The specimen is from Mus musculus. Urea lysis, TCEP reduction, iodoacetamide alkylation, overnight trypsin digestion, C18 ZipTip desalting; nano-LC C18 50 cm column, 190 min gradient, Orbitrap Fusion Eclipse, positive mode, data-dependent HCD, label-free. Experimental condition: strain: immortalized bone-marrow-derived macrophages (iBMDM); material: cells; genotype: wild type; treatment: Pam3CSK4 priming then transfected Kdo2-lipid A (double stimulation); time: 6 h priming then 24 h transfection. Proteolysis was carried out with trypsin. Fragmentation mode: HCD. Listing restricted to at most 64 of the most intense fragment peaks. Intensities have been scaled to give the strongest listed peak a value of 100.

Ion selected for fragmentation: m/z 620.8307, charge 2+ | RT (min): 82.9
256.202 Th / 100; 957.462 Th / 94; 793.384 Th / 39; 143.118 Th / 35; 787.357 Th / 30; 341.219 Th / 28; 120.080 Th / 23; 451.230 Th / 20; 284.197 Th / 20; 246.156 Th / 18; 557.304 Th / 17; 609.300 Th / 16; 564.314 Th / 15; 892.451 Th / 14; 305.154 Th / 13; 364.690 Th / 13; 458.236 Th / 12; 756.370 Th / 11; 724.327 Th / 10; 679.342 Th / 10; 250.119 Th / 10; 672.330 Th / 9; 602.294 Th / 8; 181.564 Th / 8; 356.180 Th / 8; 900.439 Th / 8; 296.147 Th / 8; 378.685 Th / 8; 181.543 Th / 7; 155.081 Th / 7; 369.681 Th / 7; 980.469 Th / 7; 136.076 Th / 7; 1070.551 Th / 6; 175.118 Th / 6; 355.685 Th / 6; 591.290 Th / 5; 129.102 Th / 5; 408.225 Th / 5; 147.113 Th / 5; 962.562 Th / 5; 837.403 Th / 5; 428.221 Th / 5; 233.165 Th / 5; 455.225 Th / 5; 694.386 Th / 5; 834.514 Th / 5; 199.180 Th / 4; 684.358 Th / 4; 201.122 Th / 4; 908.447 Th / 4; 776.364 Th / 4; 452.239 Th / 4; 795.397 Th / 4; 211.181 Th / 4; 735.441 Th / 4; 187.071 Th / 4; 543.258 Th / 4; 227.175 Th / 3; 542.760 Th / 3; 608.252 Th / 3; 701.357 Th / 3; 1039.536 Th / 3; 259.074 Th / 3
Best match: [Carbamidomethyl]-LIGIDDVPDAR
ID confidence: high, 85%
Lower-ranked matches: anything else - very low, 15%
Modified residues: carbamidomethylation on the N-terminus | Chemical formula: C53H89N15O19 | Theoretical neutral mass: 1239.6459 Da | Precursor error: +0.7 ppm | Matched intensity: 50% | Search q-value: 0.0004 | Protein match: Disabled homolog 2 (Dab2, P98078) | Protein's organism: Mus musculus | Measured neutral mass: 1239.647 Da
Fragment ions: y_1 at 175.118 | y_2 at 246.156 | y_4 at 458.236 | y_5 at 557.304 | y_6 at 672.330 | y_7 at 787.357 | y_8 at 900.439 | y_9 at 957.462 | y_10 at 1070.551 | b_2 at 284.197 | b_3 at 341.219 | b_6 at 684.358 | a_1 at 143.118 | a_2 at 256.202 | int. DA at 187.071